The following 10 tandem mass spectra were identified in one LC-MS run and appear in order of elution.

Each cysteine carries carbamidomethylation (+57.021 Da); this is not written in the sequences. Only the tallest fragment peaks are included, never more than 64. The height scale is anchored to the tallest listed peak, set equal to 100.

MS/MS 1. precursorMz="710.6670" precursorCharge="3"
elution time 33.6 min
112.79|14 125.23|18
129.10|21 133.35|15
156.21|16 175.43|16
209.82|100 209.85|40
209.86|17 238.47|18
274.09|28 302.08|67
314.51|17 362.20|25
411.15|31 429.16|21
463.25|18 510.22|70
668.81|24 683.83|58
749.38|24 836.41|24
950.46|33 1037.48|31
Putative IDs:
1) ETESVVTTSSASNSSQATSQK picked at isotope +1 | probable, 90%
Monoisotopic mass: 2127.9768 Da | Matched intensity: 22% | Bond coverage: 5 of 20 | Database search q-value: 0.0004
Annotation:
mz,ion
362.20,y3 +SQK
463.25,y4 +T
749.38,y7 +SQA
836.41,y8 +S
950.46,y9 +N
129.10,y1-H2O
429.16,b4-H2O

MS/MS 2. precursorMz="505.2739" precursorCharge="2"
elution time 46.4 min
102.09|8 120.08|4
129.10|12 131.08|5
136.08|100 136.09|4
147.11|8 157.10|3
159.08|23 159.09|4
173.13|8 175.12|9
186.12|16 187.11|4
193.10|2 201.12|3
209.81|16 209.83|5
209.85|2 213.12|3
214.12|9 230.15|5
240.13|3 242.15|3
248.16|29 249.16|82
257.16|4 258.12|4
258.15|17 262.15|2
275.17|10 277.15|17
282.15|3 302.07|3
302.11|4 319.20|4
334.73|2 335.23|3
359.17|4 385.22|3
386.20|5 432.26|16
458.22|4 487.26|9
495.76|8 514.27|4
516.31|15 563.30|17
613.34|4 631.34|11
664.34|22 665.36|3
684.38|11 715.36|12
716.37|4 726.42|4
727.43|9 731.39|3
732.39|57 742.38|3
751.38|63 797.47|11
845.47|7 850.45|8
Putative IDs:
1) YLTDLQQK picked at isotope +1 | secure, 99%
Monoisotopic mass: 1007.5288 Da | Matched intensity: 49% | Bond coverage: 6 of 7 | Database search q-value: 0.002
Annotation:
mz,ion
147.11,y1 +K
275.17,y2 +Q
516.31,y4 +LQ
631.34,y5 +D
732.39,y6 +T
845.47,y7 +L
277.15,b2 +YL
129.10,y1-H2O
257.16,y2-H2O
258.15,y2-NH3
385.22,y3-H2O
386.20,y3-NH3
715.36,y6-NH3
249.16,a2
495.76,parent-H2O++
242.15,int. LQ
458.22,int. TDLQ
136.08,Y immonium

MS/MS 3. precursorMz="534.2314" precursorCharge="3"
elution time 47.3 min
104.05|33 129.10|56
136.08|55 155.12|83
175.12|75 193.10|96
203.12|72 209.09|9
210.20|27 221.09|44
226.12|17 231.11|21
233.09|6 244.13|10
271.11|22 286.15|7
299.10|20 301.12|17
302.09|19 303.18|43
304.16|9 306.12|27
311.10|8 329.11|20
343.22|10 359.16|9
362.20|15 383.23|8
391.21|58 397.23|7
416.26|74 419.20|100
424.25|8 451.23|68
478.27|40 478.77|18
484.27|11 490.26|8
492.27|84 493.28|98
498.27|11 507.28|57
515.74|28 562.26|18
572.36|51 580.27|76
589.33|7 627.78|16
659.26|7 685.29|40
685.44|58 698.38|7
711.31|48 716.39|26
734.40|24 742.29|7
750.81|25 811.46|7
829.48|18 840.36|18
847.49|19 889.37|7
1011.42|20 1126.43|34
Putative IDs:
1) VMDKDGNEMEFER picked at isotope +1 | secure, 99%
Monoisotopic mass: 1598.6705 Da | Matched intensity: 30% | Bond coverage: 11 of 12 | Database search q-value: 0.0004
Annotation:
mz,ion
175.12,y1 +R
304.16,y2 +E
451.23,y3 +F
226.12,y3++
580.27,y4 +E
711.31,y5 +M
840.36,y6 +E
1011.42,y8 +GN
1126.43,y9 +D
627.78,y10++ +K
685.29,y11++ +D
750.81,y12++ +M
231.11,b2 +VM
889.37,b8
286.15,y2-H2O
562.26,y4-H2O
742.29,y12-NH3++
203.12,a2
359.16,int. DKD
104.05,M immonium

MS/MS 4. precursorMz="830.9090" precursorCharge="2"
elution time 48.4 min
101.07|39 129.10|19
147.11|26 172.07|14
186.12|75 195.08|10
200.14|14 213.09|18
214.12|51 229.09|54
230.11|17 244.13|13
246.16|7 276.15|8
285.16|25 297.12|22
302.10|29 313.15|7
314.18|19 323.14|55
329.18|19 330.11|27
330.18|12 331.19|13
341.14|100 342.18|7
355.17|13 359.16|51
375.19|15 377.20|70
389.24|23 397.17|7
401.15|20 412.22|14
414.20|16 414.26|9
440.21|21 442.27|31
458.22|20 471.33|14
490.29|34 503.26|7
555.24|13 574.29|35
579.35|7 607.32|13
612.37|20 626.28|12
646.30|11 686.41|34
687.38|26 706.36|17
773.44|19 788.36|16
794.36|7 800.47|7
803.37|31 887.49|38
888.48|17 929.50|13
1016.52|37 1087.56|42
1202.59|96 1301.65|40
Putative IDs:
1) ETQVDAENSPVITEK picked at isotope +1 | secure, 99%
Monoisotopic mass: 1658.7999 Da | Matched intensity: 50% | Bond coverage: 11 of 14 | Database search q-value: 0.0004
Annotation:
mz,ion
147.11,y1 +K
276.15,y2 +E
377.20,y3 +T
490.29,y4 +I
686.41,y6 +PV
773.44,y7 +S
887.49,y8 +N
1016.52,y9 +E
1087.56,y10 +A
1202.59,y11 +D
1301.65,y12 +V
359.16,b3 +ETQ
458.22,b4 +V
129.10,y1-H2O
706.36,y13-H2O++
213.09,b2-H2O
341.14,b3-H2O
440.21,b4-H2O
555.24,b5-H2O
626.28,b6-H2O
230.11,int. TQ
329.18,int. TQV
414.20,int. QVDA
101.07,Q immonium

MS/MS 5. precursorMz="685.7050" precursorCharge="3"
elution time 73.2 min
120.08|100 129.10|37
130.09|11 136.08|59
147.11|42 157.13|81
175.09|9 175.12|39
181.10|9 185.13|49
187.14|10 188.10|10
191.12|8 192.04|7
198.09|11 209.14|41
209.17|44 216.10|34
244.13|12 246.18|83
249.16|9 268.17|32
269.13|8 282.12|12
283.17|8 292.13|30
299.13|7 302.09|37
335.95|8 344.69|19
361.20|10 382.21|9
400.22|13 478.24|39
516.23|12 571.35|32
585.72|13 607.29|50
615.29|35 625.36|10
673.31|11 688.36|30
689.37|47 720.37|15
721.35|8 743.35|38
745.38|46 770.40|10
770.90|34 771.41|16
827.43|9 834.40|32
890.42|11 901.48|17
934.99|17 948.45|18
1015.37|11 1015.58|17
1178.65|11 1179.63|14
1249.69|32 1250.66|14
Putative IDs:
1) LANTLYQAYTTNKPLDVK picked at isotope +2 | secure, 99%
Monoisotopic mass: 2052.0892 Da | Matched intensity: 37% | Bond coverage: 10 of 17 | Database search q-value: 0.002
Annotation:
mz,ion
147.11,y1 +K
246.18,y2 +V
571.35,y5 +PLD
1015.58,y9
1178.65,y10 +Y
1249.69,y11 +A
689.37,y12++ +Q
770.90,y13++ +Y
934.99,y16++ +NTL
185.13,b2 +LA
400.22,b4 +NT
129.10,y1-H2O
130.09,y1-NH3
382.21,b4-H2O
157.13,a2
136.08,Y immonium

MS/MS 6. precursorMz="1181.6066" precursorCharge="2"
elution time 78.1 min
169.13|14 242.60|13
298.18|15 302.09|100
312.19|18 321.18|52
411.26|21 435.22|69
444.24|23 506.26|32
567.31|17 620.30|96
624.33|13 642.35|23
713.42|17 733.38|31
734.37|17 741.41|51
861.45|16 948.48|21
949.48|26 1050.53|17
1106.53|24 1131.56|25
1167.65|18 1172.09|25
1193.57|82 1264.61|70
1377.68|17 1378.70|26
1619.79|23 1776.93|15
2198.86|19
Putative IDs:
1) VPTLSSGVNQLASGTSQLNANSSK picked at isotope +2 | secure, 99%
Monoisotopic mass: 2359.1979 Da | Matched intensity: 78% | Bond coverage: 15 of 23 | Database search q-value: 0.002
Annotation:
mz,ion
321.18,y3 +SSK
435.22,y4 +N
506.26,y5 +A
620.30,y6 +N
733.38,y7 +L
861.45,y8 +Q
948.48,y9 +S
1106.53,y11 +GT
1193.57,y12 +S
1264.61,y13 +A
1377.68,y14 +L
1619.79,y16 +NQ
298.18,b3 +VPT
411.26,b4 +L
642.35,b7 +SSG
741.41,b8 +V
1167.65,b12
567.31,b6-H2O
624.33,b7-H2O
169.13,a2
713.42,a8
1172.09,parent-NH3++
312.19,int. PTL
949.48,y9 isotope
1378.70,y14 isotope

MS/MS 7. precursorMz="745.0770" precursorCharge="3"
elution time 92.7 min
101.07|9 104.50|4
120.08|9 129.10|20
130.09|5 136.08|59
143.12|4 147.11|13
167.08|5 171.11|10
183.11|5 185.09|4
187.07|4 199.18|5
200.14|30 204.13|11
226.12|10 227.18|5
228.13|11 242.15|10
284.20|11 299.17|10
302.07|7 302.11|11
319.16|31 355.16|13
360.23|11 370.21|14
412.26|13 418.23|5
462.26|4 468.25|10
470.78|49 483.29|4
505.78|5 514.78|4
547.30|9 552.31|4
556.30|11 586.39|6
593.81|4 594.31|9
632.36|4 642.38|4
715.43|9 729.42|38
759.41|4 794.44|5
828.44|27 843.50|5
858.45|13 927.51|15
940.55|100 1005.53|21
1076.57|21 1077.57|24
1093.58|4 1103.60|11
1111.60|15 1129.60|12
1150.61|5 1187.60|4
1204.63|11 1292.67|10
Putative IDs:
1) KLSELAGEVTTYPQELINVK picked at isotope +1 | secure, 99%
Monoisotopic mass: 2231.2049 Da | Matched intensity: 63% | Bond coverage: 11 of 19 | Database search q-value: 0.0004
Annotation:
mz,ion
147.11,y1 +K
360.23,y3 +NV
586.39,y5 +LI
715.43,y6 +E
843.50,y7 +Q
940.55,y8 +P
470.78,y8++
1103.60,y9 +Y
552.31,y9++
1204.63,y10 +T
642.38,b6
828.44,b8 +GE
927.51,b9 +V
514.78,b10++ +T
1129.60,b11 +T
1292.67,b12 +Y
759.41,b14++ +PQ
129.10,y1-H2O
130.09,y1-NH3
462.26,y8-NH3++
594.31,y10-NH3++
505.78,b10-H2O++
1111.60,b11-H2O
556.30,b11-H2O++
187.07,int. GE
199.18,int. LI-CO
200.14,int. IN-CO
226.12,int. PQ
227.18,int. LI
228.13,int. IN
242.15,int. LAG
355.16,int. PQE
468.25,int. PQEL
101.07,Q immonium
136.08,Y immonium

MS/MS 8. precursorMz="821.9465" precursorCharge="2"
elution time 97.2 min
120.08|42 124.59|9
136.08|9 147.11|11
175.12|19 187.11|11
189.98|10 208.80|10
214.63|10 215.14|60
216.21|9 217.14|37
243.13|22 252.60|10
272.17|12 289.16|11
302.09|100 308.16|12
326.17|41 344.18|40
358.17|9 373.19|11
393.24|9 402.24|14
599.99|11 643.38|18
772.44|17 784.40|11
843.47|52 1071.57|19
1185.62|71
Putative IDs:
1) EITINDIAEGAIINR picked at isotope +1 | secure, 99%
Monoisotopic mass: 1640.8733 Da | Matched intensity: 53% | Bond coverage: 10 of 14 | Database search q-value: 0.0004
Annotation:
mz,ion
175.12,y1 +R
289.16,y2 +N
402.24,y3 +I
643.38,y6 +GAI
772.44,y7 +E
843.47,y8 +A
1071.57,y10 +DI
1185.62,y11 +N
243.13,b2 +EI
344.18,b3 +T
326.17,b3-H2O
215.14,a2

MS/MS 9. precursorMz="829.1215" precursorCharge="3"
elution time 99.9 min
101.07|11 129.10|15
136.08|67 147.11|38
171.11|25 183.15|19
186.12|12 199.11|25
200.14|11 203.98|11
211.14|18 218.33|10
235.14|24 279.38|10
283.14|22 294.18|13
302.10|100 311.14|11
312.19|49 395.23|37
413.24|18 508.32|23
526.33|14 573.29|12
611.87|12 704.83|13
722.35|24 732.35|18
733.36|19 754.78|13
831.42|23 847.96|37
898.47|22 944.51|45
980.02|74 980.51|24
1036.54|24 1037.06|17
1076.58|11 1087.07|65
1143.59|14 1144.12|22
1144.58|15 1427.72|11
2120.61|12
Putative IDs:
1) TPITLYTPSRPLPPFQAGDWVK picked at isotope +1 | probable, 90%
Monoisotopic mass: 2483.3213 Da | Matched intensity: 55% | Bond coverage: 8 of 21 | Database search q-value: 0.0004
Annotation:
mz,ion
147.11,y1 +K
1144.58,y10
847.96,y15++
898.47,y16++ +T
980.02,y17++ +Y
1036.54,y18++ +L
1087.07,y19++ +T
199.11,b2 +TP
312.19,b3 +I
413.24,b4 +T
526.33,b5 +L
129.10,y1-H2O
294.18,b3-H2O
395.23,b4-H2O
508.32,b5-H2O
171.11,a2
183.15,int. PI-CO
211.14,int. PI
101.07,Q immonium
136.08,Y immonium

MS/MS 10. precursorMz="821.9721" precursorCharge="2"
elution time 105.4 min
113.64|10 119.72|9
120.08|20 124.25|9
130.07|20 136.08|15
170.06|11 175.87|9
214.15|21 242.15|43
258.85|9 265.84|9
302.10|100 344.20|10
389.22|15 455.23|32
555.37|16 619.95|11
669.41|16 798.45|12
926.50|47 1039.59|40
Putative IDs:
1) QLFTLIQENPGLLR picked at isotope +1 | secure, 99%
Monoisotopic mass: 1640.9250 Da | Matched intensity: 47% | Bond coverage: 7 of 13 | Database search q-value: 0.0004
Annotation:
mz,ion
555.37,y5
669.41,y6 +N
798.45,y7 +E
926.50,y8 +Q
1039.59,y9 +I
242.15,b2 +QL
389.22,b3 +F
214.15,a2
120.08,F immonium

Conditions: Conditions of this sample: organism: Liquorilactobacillus hordei; strain: TMW 1.1822; material: whole culture cells; treatment: none (single culture); time: 10 hour; medium: water kefir medium. Proteins were proteolysed with trypsin. Instrument: Q Exactive HF; fragmentation: HCD.